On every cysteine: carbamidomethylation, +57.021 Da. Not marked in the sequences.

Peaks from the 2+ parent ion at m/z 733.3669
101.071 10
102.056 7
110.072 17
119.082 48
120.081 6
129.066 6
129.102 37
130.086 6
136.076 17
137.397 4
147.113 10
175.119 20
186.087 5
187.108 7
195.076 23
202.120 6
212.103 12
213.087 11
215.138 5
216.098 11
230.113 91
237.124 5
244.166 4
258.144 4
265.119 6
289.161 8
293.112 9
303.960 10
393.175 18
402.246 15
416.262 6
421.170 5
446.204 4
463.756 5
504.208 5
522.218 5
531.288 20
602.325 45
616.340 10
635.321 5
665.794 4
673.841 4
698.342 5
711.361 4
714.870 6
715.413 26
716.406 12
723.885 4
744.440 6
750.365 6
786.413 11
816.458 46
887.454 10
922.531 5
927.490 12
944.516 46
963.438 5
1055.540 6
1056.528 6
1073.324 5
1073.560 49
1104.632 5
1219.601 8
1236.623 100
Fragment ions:
  101.07 immonium Q
  102.06 immonium E
  136.08 immonium Y
  175.12 y1
  202.12 a2
  212.10 b2-H2O
  213.09 b2-NH3
  215.14 TL internal
  230.11 b2
  265.12 YE-CO internal
  289.16 y2
  293.11 YE internal
  393.18 b3
  402.25 y3
  421.17 QYE internal
  463.76 y8-H2O++
  504.21 b4-H2O
  522.22 b4
  531.29 y4
  602.33 y5
  673.84 y11-H2O++
  715.41 y6
  816.46 y7
  927.49 y8-NH3
  944.52 y8
  1055.54 y9-H2O
  1056.53 y9-NH3
  1073.56 y9
  1219.60 y10-NH3
  1236.62 y10
Interpretation: TQYEQTLAELNR - confident, 99%
PTMs: none | Formula: C62H100N18O23 | Calculated monoisotopic mass: 1464.7209 Da | Precursor error: -1.1 ppm | Backbone bonds with an ion: 10 of 11 | Protein: Protein kinase C and casein kinase II substrate protein 3 (Pacsin3, Q99JB8) | Location: 204-215 | Species: Mus musculus | Residues whose order the peaks leave open: T1-Q2

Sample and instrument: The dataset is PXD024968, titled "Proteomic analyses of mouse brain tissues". In terms of species, the sample is from Mus musculus. The digestion used trypsin. Recorded with HCD fragmentation (instrument: Q Exactive HF).